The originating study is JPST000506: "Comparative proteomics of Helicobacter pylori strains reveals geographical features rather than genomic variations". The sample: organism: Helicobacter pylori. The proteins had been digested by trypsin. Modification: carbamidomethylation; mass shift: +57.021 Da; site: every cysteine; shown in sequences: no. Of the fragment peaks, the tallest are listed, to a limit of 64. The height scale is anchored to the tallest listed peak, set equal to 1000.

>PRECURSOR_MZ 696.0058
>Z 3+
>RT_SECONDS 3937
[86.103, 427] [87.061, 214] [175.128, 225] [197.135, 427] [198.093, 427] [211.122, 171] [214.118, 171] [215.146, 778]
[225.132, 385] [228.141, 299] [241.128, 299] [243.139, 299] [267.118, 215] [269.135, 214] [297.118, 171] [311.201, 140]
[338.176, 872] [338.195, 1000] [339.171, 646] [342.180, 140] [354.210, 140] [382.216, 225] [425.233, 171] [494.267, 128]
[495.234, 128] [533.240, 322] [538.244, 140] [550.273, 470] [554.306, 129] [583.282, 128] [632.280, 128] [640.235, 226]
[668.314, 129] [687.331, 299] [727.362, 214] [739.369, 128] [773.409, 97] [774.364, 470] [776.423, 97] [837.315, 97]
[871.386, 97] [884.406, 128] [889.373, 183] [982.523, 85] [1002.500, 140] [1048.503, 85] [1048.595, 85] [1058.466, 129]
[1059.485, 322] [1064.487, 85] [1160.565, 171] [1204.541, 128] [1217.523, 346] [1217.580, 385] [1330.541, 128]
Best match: ELNLGGTAIGTGIN[Deamidated]SHPDYR - very strong, 98%
Mods: deamidation on N14 | Formula: C89H140N26O32 | Monoisotopic mass: 2085.0127 Da | Mass error: -8.2 ppm | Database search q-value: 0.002 | Species: Helicobacter pylori | Measured neutral mass: 2084.996 Da
Interpreted peaks: [(175.128, "y_1"), (215.146, "a_2"), (225.132, "b_2-H2O"), (228.141, "int LN"), (243.139, "b_2"), (267.118, "y_4-NH3++"), (338.176, "y_2"), (339.171, "b_3-H2O"), (342.180, "int NLGG"), (533.240, "y_4-NH3"), (550.273, "y_4"), (668.314, "b_7-NH3"), (687.331, "y_5"), (739.369, "b_8-NH3"), (774.364, "y_6"), (871.386, "y_7-H2O"), (889.373, "y_7"), (1002.500, "y_8"), (1059.485, "y_9"), (1160.565, "y_10"), (1217.580, "y_11")]